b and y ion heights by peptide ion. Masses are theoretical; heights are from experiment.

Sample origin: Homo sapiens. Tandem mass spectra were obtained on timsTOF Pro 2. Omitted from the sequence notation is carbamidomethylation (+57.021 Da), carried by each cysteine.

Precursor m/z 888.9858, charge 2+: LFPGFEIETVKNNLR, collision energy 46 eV
```
261.160=0.581 (b(2))
288.203=0.645 (y(2))
415.234=0.621 (b(4))
516.289=0.887 (y(4))
562.302=0.331 (b(5))
644.384=0.282 (y(5))
691.345=0.452 (b(6))
743.452=1.000 (y(6))
804.429=0.516 (b(7))
844.500=0.589 (y(7))
933.472=0.411 (b(8))
973.543=0.637 (y(8))
1034.519=0.436 (b(9))
1086.627=0.581 (y(9))
1133.588=0.331 (b(10))
1215.669=0.613 (y(10))
1362.738=0.073 (y(11))
1419.759=0.371 (y(12))
1516.812=0.532 (y(13))
```

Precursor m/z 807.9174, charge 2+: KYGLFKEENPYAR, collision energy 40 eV
```
292.166=0.781 (b(2))
462.271=0.829 (b(4))
506.272=0.686 (y(4))
609.340=1.000 (b(5))
620.315=0.867 (y(5))
737.434=0.428 (b(6))
749.358=0.628 (y(6))
878.400=0.448 (y(7))
995.520=0.219 (b(8))
1006.495=0.352 (y(8))
1109.563=0.428 (b(9))
1153.564=0.810 (y(9))
1266.648=0.505 (y(10))
1323.669=0.495 (y(11))
1440.716=0.562 (b(12))
```

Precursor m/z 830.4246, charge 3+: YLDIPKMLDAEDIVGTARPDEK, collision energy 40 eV
```
392.182=0.627 (b(3))
437.225=0.774 (y(8)^2)
488.235=0.098 (y(4))
602.318=0.490 (b(5))
645.326=0.735 (b(11)^2)
702.839=0.941 (b(12)^2)
758.368=1.000 (y(14)^2)
816.421=0.520 (y(7))
873.442=0.588 (y(8))
880.430=0.833 (y(16)^2)
944.478=0.774 (y(17)^2)
972.511=0.539 (y(9))
993.004=0.657 (y(18)^2)
1107.559=0.480 (b(20)^2)
1200.622=0.422 (y(11))
1404.672=0.471 (b(12))
1515.729=0.529 (y(14))
```

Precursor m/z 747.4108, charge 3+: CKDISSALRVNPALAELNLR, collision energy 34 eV
```
404.160=0.332 (b(3))
517.244=0.509 (b(4))
862.494=0.200 (y(16)^2)
976.550=1.000 (y(18)^2)
977.015=0.341 (b(18)^2)
996.584=0.345 (y(9))
1110.627=0.041 (y(10))
```

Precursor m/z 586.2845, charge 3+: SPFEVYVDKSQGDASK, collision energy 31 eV
```
234.145=0.306 (y(2))
332.160=0.516 (b(3))
461.203=0.452 (b(4))
477.230=0.355 (y(5))
517.759=0.564 (y(10)^2)
560.271=0.446 (b(5))
576.782=0.495 (b(10)^2)
599.291=0.597 (y(11)^2)
605.289=0.479 (y(6))
648.825=0.801 (y(12)^2)
692.321=0.661 (y(7))
713.346=0.575 (y(13)^2)
723.335=0.715 (b(6))
726.836=0.661 (b(13)^2)
786.881=1.000 (y(14)^2)
820.416=0.301 (y(8))
822.403=0.161 (b(7))
835.407=0.371 (y(15)^2)
935.443=0.371 (y(9))
937.430=0.048 (b(8))
1034.511=0.436 (y(10))
1065.525=0.328 (b(9))
1197.575=0.360 (y(11))
1296.643=0.462 (y(12))
```